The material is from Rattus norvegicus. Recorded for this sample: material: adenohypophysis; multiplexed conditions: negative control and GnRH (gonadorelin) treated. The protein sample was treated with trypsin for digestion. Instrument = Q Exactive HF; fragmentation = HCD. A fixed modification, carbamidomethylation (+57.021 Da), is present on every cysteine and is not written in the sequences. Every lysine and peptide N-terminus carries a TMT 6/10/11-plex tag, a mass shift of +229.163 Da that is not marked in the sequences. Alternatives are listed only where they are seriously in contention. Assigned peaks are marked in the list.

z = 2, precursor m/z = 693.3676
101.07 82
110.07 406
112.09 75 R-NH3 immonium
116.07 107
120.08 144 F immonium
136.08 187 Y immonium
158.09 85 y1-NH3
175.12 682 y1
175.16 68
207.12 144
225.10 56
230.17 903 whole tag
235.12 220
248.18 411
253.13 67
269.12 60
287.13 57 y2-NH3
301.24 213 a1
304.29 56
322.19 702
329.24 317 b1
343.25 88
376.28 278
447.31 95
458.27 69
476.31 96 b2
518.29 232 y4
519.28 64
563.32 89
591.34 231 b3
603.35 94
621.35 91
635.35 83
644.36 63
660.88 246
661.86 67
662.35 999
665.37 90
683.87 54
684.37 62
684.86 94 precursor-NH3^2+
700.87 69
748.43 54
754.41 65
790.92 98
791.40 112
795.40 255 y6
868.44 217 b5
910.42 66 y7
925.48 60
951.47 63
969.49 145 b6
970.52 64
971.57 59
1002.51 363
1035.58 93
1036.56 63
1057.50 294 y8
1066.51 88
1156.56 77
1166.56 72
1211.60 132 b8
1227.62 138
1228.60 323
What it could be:
1) VFN[+0.9840]YNTLER (0.99)
Elemental formula: C60[13C]4H97N14[15N]O19 | Explained intensity: 40% | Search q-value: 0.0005 | Protein: Coatomer subunit beta' (Copb2, O35142) | Residues: 83-91 | Organism: Rattus norvegicus | Order not shown by the fragments: Y4-N5, L7-E8